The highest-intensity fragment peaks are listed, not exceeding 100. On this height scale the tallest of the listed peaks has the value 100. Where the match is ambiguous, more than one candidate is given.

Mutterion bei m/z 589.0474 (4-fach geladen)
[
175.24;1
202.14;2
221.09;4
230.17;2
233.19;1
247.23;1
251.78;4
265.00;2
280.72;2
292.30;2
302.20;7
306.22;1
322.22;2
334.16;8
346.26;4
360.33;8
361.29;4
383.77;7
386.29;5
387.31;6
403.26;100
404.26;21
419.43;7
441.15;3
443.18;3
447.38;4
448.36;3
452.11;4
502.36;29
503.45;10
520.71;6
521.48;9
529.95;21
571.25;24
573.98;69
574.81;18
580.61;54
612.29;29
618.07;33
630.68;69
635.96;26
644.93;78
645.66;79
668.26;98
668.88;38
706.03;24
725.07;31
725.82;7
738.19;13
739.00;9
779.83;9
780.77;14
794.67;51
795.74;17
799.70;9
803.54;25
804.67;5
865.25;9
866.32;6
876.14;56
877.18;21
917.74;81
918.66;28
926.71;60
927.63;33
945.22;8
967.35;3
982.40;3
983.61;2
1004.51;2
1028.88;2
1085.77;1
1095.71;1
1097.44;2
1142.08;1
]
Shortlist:
#1 YGIIC[Carbamidomethyl]MEDLIHEIYTVGK[Carbamyl]R: fairly confident, 90%
Formula: C104H165N27O31S2
Theoretical neutral mass: 2352.1606 Da
Explained intensity: 27%
Backbone bonds with an ion: 9 of 18
Protein: Large ribosomal subunit protein uL30 (RPL7, P18124)
Order not shown by the fragments: Y1-G2, C5-D8, L9-I13, K18-R19
Fragment ions: b2 (221.09), y4 2+ (251.78), y5 2+ (302.20), b3 (334.16), y2 (346.26), y6 2+ (383.77), y3-NH3 (386.29), y3 (403.26), y3 13C (404.26), b4 (447.38), y4 (502.36), y4 13C (503.45), b6 or b12 2+ (738.19), b13 2+ (794.67), y13-H2O 2+ (799.70), b14 2+ (876.14), b15 2+ (926.71), b8 (982.40)

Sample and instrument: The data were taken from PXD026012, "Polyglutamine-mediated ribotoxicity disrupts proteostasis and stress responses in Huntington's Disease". Species in the dataset: Homo sapiens and Mus musculus. Conditions of this sample: method: CID, ion trap MS/MS peak list (MaxQuant). The proteins were cleaved with trypsin. The fragment scans are low resolution (about ±0.5 m/z).